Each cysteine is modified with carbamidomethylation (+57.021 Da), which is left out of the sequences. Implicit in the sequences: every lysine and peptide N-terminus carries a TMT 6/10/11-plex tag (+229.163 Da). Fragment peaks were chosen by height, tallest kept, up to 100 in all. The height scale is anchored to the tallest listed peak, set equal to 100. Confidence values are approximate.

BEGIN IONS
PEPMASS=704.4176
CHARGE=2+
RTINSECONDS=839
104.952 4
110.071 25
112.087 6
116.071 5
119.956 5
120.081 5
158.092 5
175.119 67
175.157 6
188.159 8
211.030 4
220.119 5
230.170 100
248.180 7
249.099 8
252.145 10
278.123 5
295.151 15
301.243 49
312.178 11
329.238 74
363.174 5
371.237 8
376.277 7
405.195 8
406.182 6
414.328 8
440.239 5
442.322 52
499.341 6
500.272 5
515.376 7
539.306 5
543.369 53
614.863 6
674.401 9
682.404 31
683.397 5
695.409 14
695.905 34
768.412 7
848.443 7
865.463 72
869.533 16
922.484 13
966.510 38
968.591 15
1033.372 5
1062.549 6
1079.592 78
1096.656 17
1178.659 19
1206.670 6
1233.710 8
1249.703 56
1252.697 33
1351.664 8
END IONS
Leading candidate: VLTPTQVQHR
ID confidence: confident, 99%
Mods: only the fixed ones; Chemical formula: C59[13C]4H107N18[15N]O17; Theoretical neutral mass: 1406.8197 Da; Precursor error: +0.7 ppm; Share of listed intensity explained: 71%; From protein: Phosphatidylethanolamine-binding protein 1 (PEBP1, A0A8V0ZTA5); Residues: 40-49; Taxon: Gallus gallus; Measured neutral mass: 1406.821 Da; Residues the ladder does not order: T5-Q6
Peak labels:
mz,ion
110.07,immonium H
112.09,immonium R-NH3
158.09,y1-NH3
175.12,y1
230.17,tag ion
295.15,y2-NH3
301.24,a1
312.18,y2
329.24,b1
414.33,a2
440.24,y3
442.32,b2
515.38,a3
539.31,y4
543.37,b3
695.41,p-H2O++
695.91,p-NH3++
768.41,y6
848.44,y7-NH3
865.46,y7
869.53,b6
966.51,y8
968.59,b7
1079.59,y9
1096.66,b8
1233.71,b9

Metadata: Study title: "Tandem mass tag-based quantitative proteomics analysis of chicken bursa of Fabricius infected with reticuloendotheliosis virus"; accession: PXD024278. The sample was prepared from Gallus gallus. Experimental condition: strain: specific-pathogen-free chicken; material: bursa of Fabricius; fraction: 5. enzyme=trypsin. The measurements used Q Exactive Plus as the mass spectrometer and HCD for fragmentation.